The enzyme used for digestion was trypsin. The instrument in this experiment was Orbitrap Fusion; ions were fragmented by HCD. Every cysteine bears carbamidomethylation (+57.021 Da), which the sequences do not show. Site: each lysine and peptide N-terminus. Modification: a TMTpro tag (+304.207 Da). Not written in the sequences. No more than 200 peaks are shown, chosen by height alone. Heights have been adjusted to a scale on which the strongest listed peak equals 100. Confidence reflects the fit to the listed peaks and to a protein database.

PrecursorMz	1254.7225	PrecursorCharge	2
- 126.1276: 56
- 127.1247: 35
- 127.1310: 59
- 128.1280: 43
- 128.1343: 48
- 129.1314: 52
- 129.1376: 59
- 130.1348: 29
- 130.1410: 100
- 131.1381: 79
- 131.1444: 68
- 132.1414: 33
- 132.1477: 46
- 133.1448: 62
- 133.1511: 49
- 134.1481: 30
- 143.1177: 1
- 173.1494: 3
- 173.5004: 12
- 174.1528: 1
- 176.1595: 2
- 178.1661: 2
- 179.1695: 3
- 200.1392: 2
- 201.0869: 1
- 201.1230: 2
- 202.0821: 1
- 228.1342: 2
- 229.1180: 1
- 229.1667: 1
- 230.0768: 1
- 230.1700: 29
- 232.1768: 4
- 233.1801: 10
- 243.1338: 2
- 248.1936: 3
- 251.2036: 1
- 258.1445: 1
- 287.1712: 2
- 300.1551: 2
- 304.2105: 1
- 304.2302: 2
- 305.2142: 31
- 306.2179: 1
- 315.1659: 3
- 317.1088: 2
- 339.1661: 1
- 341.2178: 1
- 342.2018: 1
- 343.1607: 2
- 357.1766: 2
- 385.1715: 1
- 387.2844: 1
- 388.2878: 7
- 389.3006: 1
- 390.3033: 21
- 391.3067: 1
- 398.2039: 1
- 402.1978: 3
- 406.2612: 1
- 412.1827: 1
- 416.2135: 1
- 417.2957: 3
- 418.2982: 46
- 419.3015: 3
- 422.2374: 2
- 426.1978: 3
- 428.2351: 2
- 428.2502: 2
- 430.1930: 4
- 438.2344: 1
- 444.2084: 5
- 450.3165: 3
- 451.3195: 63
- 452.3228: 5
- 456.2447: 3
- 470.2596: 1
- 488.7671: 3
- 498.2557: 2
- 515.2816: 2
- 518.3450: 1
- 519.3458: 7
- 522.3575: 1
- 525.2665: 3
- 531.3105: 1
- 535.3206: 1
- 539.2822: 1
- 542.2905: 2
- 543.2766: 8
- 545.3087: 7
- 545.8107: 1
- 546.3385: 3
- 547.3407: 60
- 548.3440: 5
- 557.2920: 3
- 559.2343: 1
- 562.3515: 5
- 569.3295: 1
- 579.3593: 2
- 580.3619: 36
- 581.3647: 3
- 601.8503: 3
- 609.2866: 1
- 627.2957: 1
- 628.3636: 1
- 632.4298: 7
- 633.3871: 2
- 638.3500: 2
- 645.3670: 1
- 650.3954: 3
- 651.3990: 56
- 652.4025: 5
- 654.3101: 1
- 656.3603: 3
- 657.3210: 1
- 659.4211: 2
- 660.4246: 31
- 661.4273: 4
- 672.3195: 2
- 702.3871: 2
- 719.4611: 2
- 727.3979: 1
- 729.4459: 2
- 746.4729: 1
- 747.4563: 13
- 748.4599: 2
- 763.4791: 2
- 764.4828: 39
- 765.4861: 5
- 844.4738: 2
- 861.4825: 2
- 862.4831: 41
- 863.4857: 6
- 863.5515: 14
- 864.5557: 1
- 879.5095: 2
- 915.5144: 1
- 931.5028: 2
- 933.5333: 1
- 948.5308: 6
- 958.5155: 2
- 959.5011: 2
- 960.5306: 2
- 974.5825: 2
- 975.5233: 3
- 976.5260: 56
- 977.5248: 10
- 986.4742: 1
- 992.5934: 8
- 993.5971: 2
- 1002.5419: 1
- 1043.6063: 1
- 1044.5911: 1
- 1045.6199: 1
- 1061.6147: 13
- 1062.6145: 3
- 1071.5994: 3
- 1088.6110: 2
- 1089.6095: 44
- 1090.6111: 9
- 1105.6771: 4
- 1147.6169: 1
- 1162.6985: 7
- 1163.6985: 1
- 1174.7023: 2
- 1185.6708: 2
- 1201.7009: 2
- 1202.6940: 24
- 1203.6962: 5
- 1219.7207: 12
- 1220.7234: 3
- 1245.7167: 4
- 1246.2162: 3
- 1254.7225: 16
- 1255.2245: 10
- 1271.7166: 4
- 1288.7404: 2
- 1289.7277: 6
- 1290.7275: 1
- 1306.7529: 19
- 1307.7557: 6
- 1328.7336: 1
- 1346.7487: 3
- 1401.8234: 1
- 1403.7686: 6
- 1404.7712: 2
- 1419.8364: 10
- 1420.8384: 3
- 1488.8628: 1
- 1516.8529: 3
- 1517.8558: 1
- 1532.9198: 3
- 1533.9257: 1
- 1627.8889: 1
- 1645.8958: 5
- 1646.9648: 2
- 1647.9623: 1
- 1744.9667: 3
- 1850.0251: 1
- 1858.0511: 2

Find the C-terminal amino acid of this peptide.
Lysine, K.

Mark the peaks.
y1+ +K 451.3195
y2+ +E 580.3619
y3+ +A 651.3990
y4+ +L 764.4828
y5+ +V 863.5515
y6+ +E 992.5934
y7+ +L 1105.6771
y8+ +G 1162.6985
y9+ +G 1219.7207
y10+ +S 1306.7529
y11+ +I 1419.8364
y12+ +I 1532.9198
y13+ +N 1646.9648
b1+ +L 418.2982
b2+ +E 547.3407
b3+ +L 660.4246
b4+ +S 747.4563
b5+ +D 862.4831
b6+ +N 976.5260
b7+ +I 1089.6095
b8+ +I 1202.6940
b9+ +S 1289.7277
b10+ +G 1346.7487
b11+ +G 1403.7686
b12+ +L 1516.8529
b13+ +E 1645.8958
b14+ +V 1744.9667
b15+ +L 1858.0511
y2-H2O+ 562.3515
y3-H2O+ 633.3871
y4-H2O+ 746.4729
y6-H2O+ 974.5825
y9-H2O+ 1201.7009
y9-NH3++ 601.8503
y10-H2O+ 1288.7404
y10-NH3++ 645.3670
y11-H2O+ 1401.8234
b4-H2O+ 729.4459
b5-H2O+ 844.4738
b6-H2O+ 958.5155
b6-NH3+ 959.5011
b7-H2O+ 1071.5994
b8-NH3+ 1185.6708
b9-H2O+ 1271.7166
b10-H2O+ 1328.7336
b13-H2O+ 1627.8889
a1+ 390.3033
a2+ 519.3458
a3+ 632.4298
a4+ 719.4611
a6+ 948.5308
a7+ 1061.6147
a8+ 1174.7023
a12+ 1488.8628
parent-H2O++ 1245.7167
parent++ 1254.7225
internal NI-CO 200.1392
internal AE 201.0869
internal LS 201.1230
internal SGG 202.0821
internal NI 228.1342
internal EV 229.1180
internal DN 230.0768
internal EL 243.1338
internal ISG 258.1445
internal GLE 300.1551
internal ISGG 315.1659
internal SDN 317.1088
internal NII 341.2178
internal LEV 342.2018
internal DNI 343.1607
internal GGLE 357.1766
internal NIIS 428.2502
internal LSDN 430.1930
internal DNII 456.2447
whole tag 305.2142
reporter 126.1276
reporter 127.1247
reporter 127.1310
reporter 128.1280
reporter 128.1343
reporter 129.1314
reporter 129.1376
reporter 130.1348
reporter 130.1410
reporter 131.1381
reporter 131.1444
reporter 132.1414
reporter 132.1477
reporter 133.1448
reporter 133.1511
reporter 134.1481
whole tag iso1 306.2179
a1+ iso1 391.3067
b1+ iso1 419.3015
y1+ iso1 452.3228
b2+ iso1 548.3440
y2+ iso1 581.3647
y3+ iso1 652.4025
b3+ iso1 661.4273
b4+ iso1 748.4599
y4+ iso1 765.4861
b5+ iso1 863.4857
y5+ iso1 864.5557
b6+ iso1 977.5248
y6+ iso1 993.5971
a7+ iso1 1062.6145
b7+ iso1 1090.6111
y8+ iso1 1163.6985
b8+ iso1 1203.6962
y9+ iso1 1220.7234
parent-H2O++ iso1 1246.2162
parent++ iso1 1255.2245
b9+ iso1 1290.7275
y10+ iso1 1307.7557
b11+ iso1 1404.7712
y11+ iso1 1420.8384
b12+ iso1 1517.8558
y12+ iso1 1533.9257
y13+ iso1 1647.9623

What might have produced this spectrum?
* LELSDNIISGGLEVLAEK, 0.99

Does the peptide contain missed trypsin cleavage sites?
None.

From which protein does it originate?
Acidic leucine-rich nuclear phosphoprotein 32 family member E (Anp32e, Q5XIE0), residues 69 to 86.

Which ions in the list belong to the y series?
y1, y2, y3, y4, y5, y6, y7, y8, y9, y10, y11, y12 and y13.